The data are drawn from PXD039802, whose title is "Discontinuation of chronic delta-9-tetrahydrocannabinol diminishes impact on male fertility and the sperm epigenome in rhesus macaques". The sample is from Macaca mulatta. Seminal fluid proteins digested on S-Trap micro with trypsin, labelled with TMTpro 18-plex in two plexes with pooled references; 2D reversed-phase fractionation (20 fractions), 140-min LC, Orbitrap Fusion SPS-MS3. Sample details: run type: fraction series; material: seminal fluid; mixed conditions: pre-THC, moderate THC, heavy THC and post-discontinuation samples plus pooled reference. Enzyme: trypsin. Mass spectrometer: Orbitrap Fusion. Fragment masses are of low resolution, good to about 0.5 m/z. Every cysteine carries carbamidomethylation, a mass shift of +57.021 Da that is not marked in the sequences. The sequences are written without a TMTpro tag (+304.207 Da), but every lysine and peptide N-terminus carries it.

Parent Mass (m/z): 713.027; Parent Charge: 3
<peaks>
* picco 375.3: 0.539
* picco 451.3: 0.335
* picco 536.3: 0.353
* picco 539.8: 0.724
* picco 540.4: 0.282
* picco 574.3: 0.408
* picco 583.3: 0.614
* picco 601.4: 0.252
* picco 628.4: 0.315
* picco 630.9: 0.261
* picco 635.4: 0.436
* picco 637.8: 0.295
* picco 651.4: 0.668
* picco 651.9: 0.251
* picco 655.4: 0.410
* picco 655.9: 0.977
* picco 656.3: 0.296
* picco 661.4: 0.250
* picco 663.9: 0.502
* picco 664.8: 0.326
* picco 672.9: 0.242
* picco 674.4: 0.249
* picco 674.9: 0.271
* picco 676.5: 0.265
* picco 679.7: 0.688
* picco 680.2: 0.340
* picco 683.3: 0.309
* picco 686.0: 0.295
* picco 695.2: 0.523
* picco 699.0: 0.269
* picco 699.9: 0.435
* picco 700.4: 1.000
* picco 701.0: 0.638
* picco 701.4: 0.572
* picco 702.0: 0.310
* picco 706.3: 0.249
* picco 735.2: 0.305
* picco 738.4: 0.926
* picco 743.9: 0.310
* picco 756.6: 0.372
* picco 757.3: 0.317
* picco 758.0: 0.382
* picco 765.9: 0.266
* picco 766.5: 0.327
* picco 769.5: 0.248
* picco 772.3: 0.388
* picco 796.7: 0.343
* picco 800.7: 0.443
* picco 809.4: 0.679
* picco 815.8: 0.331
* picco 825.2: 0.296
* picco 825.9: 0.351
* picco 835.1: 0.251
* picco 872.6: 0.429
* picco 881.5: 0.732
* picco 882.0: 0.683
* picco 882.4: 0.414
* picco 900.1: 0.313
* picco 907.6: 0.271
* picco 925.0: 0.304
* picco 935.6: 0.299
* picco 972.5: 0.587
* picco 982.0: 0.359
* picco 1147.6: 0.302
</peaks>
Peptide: LGMMIDLSYASDTLM[Oxidation]R [0.90]
Formula: C85[13C]7H154N20[15N]2O29S3 | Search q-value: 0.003 | Measured neutral mass: 2136.059 Da
Peak labels: 536.3 -> y4; 583.3 -> b8^2; 651.4 -> y5; 700.4 -> b10^2; 738.4 -> y6; 743.9 -> b11^2; 766.5 -> y13^2; 809.4 -> y7; 972.5 -> y8; 982.0 -> b15^2